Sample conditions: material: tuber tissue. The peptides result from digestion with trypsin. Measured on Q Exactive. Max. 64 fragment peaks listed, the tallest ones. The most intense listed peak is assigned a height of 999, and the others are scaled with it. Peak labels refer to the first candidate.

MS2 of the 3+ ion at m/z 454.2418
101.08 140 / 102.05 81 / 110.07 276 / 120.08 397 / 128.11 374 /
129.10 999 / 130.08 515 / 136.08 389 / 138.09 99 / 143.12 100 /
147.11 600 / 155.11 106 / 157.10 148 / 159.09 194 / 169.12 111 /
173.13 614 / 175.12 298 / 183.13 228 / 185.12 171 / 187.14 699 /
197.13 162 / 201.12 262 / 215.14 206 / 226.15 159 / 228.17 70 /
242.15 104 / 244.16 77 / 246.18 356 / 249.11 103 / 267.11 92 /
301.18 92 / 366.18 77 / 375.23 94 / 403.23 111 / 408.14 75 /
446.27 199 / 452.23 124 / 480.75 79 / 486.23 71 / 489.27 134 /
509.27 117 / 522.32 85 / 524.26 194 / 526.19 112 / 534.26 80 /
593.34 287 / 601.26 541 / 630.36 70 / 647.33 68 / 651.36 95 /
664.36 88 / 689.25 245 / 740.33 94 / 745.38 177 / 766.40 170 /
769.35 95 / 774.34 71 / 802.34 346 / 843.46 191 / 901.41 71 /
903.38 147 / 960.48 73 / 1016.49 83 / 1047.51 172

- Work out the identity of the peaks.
  147.11 = y1, 246.18 = y2, 766.40 = y6, 452.23 = y7 2+, 960.48 = y8, 480.75 = y8 2+, 1047.51 = y9, 524.26 = y9 2+, 201.12 = b2, 129.10 = y1-H2O, 130.08 = y1-NH3, 173.13 = a2, 408.14 = internal DEY, 102.05 = imm. E, 110.07 = imm. H, 136.08 = imm. Y

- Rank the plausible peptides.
  VTLSGHDEYIVK (near certain, 99%)

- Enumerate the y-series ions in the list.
  y1, y2, y6, y7, y8 and y9.

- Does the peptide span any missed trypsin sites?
  The peptide contains none.

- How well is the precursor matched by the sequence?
  The m/z calculates to 454.2418, so the error is +0.1 ppm.